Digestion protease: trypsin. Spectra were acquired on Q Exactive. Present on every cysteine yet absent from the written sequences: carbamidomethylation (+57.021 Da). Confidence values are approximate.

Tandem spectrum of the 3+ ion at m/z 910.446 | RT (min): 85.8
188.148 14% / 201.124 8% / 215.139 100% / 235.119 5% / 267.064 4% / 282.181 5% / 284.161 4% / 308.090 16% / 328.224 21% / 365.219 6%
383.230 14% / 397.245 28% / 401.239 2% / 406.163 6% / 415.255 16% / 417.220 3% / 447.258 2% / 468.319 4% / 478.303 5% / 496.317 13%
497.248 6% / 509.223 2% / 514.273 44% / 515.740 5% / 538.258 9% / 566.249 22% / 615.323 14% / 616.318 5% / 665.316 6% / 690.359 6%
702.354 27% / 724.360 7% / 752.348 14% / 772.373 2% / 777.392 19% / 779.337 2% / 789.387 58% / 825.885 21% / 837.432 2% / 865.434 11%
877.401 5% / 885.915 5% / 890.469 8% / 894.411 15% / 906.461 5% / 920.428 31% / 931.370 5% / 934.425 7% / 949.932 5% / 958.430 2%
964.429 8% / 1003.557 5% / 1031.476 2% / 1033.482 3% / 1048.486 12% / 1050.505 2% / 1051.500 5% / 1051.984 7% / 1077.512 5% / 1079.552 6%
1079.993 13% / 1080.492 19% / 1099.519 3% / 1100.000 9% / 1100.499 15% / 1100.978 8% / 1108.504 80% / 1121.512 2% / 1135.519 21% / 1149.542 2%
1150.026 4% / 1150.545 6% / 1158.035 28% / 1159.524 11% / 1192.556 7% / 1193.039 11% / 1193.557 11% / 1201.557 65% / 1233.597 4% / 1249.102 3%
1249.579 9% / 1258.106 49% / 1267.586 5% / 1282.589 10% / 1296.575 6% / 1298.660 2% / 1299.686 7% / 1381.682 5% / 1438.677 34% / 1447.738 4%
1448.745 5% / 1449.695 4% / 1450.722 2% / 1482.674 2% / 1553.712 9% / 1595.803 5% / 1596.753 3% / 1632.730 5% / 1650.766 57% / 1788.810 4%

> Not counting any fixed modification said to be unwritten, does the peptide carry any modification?
Yes, the following: deamidation on N12.

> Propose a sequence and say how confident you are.
TLLSVGGWQHPN[Deamidated]GVFSQMSSTPQNR
Confidence in the match: very high

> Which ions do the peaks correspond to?
y3 (417.22), y4 (514.27), y5 (615.32), y6 (702.35), y7 (789.39), y8 (920.43), y9 (1048.49), y10 (1135.52), y11 (1282.59), y13 (1438.68), y14 (1553.71), y15 (1650.77), y15^2+ (825.89), y16^2+ (894.41), y19^2+ (1079.99), y21^2+ (1158.04), y22^2+ (1201.56), y23^2+ (1258.11), b2 (215.14), b3 (328.22), b4 (415.26), b14 (1447.74), y4-17 (497.25), y9-18^2+ (515.74), y17-17^2+ (949.93), y22-18^2+ (1192.56), y22-17^2+ (1193.04), y23-18^2+ (1249.10), y23-17^2+ (1249.58), b4-18 (397.25), b5-18 (496.32), b21-18^2+ (1099.52), internal-LS (201.12), internal-HP (235.12), internal-GWQH (509.22), y19^2+ isotope (1080.49), b14 isotope (1448.75)

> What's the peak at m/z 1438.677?
mz=1438.677; ion=y13; description=the last 13 residues (GVFSQMSSTPQNR), charge 1+

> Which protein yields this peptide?
Putative chitinase (A0A4D5RBB9, Ixodes scapularis), residues 119 to 143 (not unique: other genes encoding it, 1).